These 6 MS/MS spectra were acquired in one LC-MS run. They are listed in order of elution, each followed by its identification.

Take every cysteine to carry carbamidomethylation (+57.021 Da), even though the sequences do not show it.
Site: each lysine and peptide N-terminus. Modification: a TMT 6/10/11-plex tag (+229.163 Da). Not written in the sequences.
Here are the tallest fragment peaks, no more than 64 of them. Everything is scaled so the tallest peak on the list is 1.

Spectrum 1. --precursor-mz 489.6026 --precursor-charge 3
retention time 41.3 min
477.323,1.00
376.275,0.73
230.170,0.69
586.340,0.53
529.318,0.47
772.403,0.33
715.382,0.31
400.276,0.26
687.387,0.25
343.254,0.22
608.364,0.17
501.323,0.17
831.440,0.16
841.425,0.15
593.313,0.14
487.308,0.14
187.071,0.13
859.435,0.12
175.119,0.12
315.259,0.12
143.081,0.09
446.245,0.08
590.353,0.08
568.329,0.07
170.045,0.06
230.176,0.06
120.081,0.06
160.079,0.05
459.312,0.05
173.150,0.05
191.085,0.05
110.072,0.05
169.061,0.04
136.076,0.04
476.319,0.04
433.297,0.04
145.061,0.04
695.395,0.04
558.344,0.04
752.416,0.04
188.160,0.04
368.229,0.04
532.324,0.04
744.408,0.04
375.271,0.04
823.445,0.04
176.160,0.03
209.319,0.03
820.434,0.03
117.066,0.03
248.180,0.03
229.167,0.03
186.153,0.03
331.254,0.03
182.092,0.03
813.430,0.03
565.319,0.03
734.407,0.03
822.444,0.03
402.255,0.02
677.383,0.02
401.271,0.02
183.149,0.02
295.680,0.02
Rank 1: LGEGEGSMTK
How sure: 99%
Lower-ranked matches: none
Order not fixed by the main ion series: none
Assignments:
m/z 376.275: y1+
m/z 477.323: y2+
m/z 608.364: y3+
m/z 695.395: y4+
m/z 752.416: y5+
m/z 343.254: b1+
m/z 400.276: b2+
m/z 529.318: b3+
m/z 586.340: b4+
m/z 715.382: b5+
m/z 772.403: b6+
m/z 859.435: b7+
m/z 459.312: y2-H2O+
m/z 590.353: y3-H2O+
m/z 295.680: y3-H2O++
m/z 677.383: y4-H2O+
m/z 734.407: y5-H2O+
m/z 568.329: b4-H2O+
m/z 841.425: b7-H2O+
m/z 315.259: a1+
m/z 501.323: a3+
m/z 558.344: a4+
m/z 687.387: a5+
m/z 744.408: a6+
m/z 831.440: a7+
m/z 117.066: int(GS-CO)
m/z 145.061: int(GS)
m/z 169.061: int(GE-H2O)
m/z 187.071: int(GE)
m/z 230.170: tag ion

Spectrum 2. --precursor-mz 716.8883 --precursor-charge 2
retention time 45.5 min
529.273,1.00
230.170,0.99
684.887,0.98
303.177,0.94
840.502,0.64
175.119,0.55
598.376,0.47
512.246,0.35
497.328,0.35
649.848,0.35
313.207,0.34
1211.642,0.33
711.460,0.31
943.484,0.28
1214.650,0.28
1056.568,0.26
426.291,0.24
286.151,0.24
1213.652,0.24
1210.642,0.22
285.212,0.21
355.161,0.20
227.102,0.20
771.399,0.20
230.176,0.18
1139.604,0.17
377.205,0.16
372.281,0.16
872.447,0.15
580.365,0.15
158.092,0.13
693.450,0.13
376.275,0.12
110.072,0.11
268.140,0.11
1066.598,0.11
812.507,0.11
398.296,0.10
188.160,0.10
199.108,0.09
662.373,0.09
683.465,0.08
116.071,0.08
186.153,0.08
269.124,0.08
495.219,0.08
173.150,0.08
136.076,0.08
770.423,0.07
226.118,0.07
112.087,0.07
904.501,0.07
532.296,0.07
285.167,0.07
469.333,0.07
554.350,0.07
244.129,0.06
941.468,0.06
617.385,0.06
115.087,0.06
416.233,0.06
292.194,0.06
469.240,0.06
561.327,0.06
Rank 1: M(ox)LATLEPEQR
How sure: 99%
Lower-ranked matches: none
Order not fixed by the main ion series: L5-E6, P7-E8
Assignments:
m/z 175.119: y1+
m/z 303.177: y2+
m/z 529.273: y4+
m/z 771.399: y6+
m/z 872.447: y7+
m/z 943.484: y8+
m/z 1056.568: y9+
m/z 377.205: b1+
m/z 561.327: b3+
m/z 662.373: b4+
m/z 904.501: b6+
m/z 158.092: y1-NH3+
m/z 285.167: y2-H2O+
m/z 286.151: y2-NH3+
m/z 512.246: y4-NH3+
m/z 426.291: b2-CH4SO+
m/z 497.328: b3-CH4SO+
m/z 598.376: b4-CH4SO+
m/z 711.460: b5-CH4SO+
m/z 840.502: b6-CH4SO+
m/z 1066.598: b8-CH4SO+
m/z 684.887: parent-CH4SO++
m/z 355.161: int(PEQ)
m/z 112.087: R-NH3 immonium
m/z 230.170: tag ion

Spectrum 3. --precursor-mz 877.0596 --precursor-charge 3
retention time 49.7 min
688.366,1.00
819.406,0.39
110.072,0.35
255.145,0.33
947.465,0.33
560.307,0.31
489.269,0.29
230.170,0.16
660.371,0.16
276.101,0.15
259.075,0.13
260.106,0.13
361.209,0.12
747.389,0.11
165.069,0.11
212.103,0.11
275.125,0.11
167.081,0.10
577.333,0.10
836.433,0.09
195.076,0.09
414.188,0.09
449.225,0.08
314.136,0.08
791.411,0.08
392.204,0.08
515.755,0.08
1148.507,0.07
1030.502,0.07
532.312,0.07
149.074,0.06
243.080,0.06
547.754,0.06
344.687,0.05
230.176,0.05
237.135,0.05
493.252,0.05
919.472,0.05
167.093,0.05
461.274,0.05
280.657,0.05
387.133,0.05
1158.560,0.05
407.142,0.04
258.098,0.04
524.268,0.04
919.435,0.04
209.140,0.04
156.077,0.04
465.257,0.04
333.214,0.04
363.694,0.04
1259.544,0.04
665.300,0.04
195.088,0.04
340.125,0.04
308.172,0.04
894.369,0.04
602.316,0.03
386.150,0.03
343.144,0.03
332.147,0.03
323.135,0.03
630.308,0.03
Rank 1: MQAQMQM(ox)QMQGGDGDGGALGHHV
How sure: 85%
Lower-ranked matches: MQAQMQMQM(ox)QGGDGDGGALGHHV, probability 10%
The doubt is over which residue is modified.
Order not fixed by the main ion series: M7-Q10, G11-D13, G14-D15, G16-L19, H22-V23
Assignments for the leading candidate:
m/z 255.145: y2+
m/z 392.204: y3+
m/z 449.225: y4+
m/z 747.389: y8+
m/z 919.435: y10+
m/z 1148.507: y13+
m/z 361.209: b1+
m/z 489.269: b2+
m/z 560.307: b3+
m/z 688.366: b4+
m/z 819.406: b5+
m/z 947.465: b6+
m/z 237.135: y2-H2O+
m/z 1259.544: y14-NH3+
m/z 1030.502: b7-CH4SO+
m/z 1158.560: b8-CH4SO+
m/z 333.214: a1+
m/z 461.274: a2+
m/z 532.312: a3+
m/z 660.371: a4+
m/z 791.411: a5+
m/z 919.472: a6+
m/z 167.093: int(GH-CO)
m/z 195.088: int(GH)
m/z 260.106: int(QM)
m/z 275.125: int(HH)
m/z 276.101: int(QM(ox))
m/z 308.172: int(LGH)
m/z 332.147: int(GHH)
m/z 407.142: int(MQM(ox))
m/z 110.072: H immonium
m/z 230.170: tag ion

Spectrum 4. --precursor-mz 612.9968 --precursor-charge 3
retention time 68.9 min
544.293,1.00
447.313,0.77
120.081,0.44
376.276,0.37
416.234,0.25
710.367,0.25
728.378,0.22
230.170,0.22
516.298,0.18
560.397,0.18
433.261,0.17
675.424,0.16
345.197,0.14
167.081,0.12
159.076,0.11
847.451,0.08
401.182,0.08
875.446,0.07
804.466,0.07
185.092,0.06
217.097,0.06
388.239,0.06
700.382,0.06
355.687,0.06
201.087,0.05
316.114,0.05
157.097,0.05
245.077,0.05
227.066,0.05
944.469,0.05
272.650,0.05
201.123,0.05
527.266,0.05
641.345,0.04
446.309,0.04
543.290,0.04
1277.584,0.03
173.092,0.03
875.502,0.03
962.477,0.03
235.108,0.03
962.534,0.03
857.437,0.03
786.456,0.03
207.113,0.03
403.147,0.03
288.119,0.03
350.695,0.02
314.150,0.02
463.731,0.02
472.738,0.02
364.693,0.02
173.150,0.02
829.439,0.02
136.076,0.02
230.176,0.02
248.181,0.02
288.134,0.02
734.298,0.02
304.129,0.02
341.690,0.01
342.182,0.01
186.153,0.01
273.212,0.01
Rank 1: DAQPSFSAEDIAK
How sure: 99%
Lower-ranked matches: none
Order not fixed by the main ion series: none
Assignments:
m/z 376.276: y1+
m/z 447.313: y2+
m/z 560.397: y3+
m/z 675.424: y4+
m/z 804.466: y5+
m/z 875.502: y6+
m/z 962.534: y7+
m/z 345.197: b1+
m/z 416.234: b2+
m/z 544.293: b3+
m/z 641.345: b4+
m/z 728.378: b5+
m/z 875.446: b6+
m/z 962.477: b7+
m/z 1277.584: b10+
m/z 786.456: y5-H2O+
m/z 527.266: b3-NH3+
m/z 710.367: b5-H2O+
m/z 857.437: b6-H2O+
m/z 944.469: b7-H2O+
m/z 388.239: a2+
m/z 516.298: a3+
m/z 700.382: a5+
m/z 847.451: a6+
m/z 157.097: int(PS-CO)
m/z 159.076: int(SA)
m/z 167.081: int(PS-H2O)
m/z 173.092: int(AE-CO)
m/z 185.092: int(PS)
m/z 201.087: int(AE)
m/z 207.113: int(SF-CO)
m/z 217.097: int(SF-H2O)
m/z 227.066: int(ED-H2O)
m/z 235.108: int(SF)
m/z 245.077: int(ED)
m/z 288.119: int(SAE)
m/z 316.114: int(AED)
m/z 403.147: int(SAED)
m/z 120.081: F immonium
m/z 230.170: tag ion

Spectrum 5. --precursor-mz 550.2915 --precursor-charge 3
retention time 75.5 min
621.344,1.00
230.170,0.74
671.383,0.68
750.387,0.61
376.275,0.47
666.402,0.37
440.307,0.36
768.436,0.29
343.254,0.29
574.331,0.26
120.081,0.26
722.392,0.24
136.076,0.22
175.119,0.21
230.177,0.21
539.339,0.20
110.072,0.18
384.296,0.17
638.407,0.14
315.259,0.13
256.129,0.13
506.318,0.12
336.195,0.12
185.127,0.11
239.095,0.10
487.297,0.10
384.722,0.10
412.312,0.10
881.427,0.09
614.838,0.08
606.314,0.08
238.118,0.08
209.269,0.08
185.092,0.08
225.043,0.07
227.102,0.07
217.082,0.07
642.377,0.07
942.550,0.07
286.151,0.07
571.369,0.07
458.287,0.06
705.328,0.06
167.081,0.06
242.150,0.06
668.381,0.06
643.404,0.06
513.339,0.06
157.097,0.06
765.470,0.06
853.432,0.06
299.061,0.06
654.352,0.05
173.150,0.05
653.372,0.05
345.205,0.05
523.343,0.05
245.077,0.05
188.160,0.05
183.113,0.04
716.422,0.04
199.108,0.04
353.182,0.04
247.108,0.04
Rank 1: LYDEMPPSALQR
How sure: 99%
Lower-ranked matches: none
Order not fixed by the main ion series: A9-Q11
Assignments:
m/z 175.119: y1+
m/z 487.297: y4+
m/z 574.331: y5+
m/z 671.383: y6+
m/z 336.195: y6++
m/z 768.436: y7+
m/z 384.722: y7++
m/z 343.254: b1+
m/z 506.318: b2+
m/z 621.344: b3+
m/z 750.387: b4+
m/z 881.427: b5+
m/z 286.151: y2-NH3+
m/z 653.372: y6-H2O+
m/z 654.352: y6-NH3+
m/z 315.259: a1+
m/z 722.392: a4+
m/z 853.432: a5+
m/z 157.097: int(PS-CO)
m/z 167.081: int(PS-H2O)
m/z 185.092: int(PS)
m/z 185.127: int(AL)
m/z 217.082: int(DE-CO)
m/z 238.118: int(PSA-H2O)
m/z 242.150: int(LQ)
m/z 245.077: int(DE)
m/z 256.129: int(PSA)
m/z 353.182: int(PPSA)
m/z 136.076: Y immonium
m/z 230.170: tag ion

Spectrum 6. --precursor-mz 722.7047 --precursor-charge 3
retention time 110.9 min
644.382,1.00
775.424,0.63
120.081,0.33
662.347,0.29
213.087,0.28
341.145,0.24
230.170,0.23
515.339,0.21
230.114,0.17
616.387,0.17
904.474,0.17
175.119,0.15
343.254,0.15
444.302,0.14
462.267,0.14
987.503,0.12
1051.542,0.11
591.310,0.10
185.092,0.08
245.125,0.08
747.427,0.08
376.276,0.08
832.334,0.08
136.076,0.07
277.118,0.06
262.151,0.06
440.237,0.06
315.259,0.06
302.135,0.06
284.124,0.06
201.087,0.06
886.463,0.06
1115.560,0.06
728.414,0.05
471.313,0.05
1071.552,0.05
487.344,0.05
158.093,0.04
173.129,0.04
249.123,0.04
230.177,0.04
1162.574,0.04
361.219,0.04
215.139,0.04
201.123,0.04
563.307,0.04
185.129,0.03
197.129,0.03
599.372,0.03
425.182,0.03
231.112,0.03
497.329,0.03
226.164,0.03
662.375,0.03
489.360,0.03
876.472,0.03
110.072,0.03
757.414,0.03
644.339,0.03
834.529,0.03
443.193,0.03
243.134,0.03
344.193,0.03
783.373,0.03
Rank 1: LTAEMPDQFEIAETVSR
How sure: 99%
Lower-ranked matches: none
Order not fixed by the main ion series: P6-D7, E10-I11
Assignments:
m/z 175.119: y1+
m/z 262.151: y2+
m/z 361.219: y3+
m/z 462.267: y4+
m/z 591.310: y5+
m/z 662.347: y6+
m/z 904.474: y8+
m/z 1051.542: y9+
m/z 343.254: b1+
m/z 444.302: b2+
m/z 515.339: b3+
m/z 644.382: b4+
m/z 775.424: b5+
m/z 987.503: b7+
m/z 1115.560: b8+
m/z 158.093: y1-NH3+
m/z 245.125: y2-NH3+
m/z 344.193: y3-NH3+
m/z 644.339: y6-H2O+
m/z 886.463: y8-H2O+
m/z 1162.574: y10-NH3+
m/z 497.329: b3-H2O+
m/z 757.414: b5-H2O+
m/z 315.259: a1+
m/z 487.344: a3+
m/z 616.387: a4+
m/z 747.427: a5+
m/z 173.129: int(TV-CO)
m/z 185.092: int(PD-CO)
m/z 185.129: int(IA)
m/z 201.087: int(AE)
m/z 201.123: int(TV)
m/z 213.087: int(PD)
m/z 215.139: int(EI-CO)
m/z 243.134: int(EI)
m/z 249.123: int(FE-CO)
m/z 277.118: int(FE)
m/z 284.124: int(TAE-H2O)
m/z 302.135: int(TAE)
m/z 341.145: int(PDQ)
m/z 120.081: F immonium
m/z 230.170: tag ion

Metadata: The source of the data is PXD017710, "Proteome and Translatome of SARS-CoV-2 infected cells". Sample organism: Homo sapiens. The sample: run type: fraction series; material: cells; fraction: 3. The proteins underwent trypsin digestion. Fragmentation: HCD; instrument: Q Exactive HF.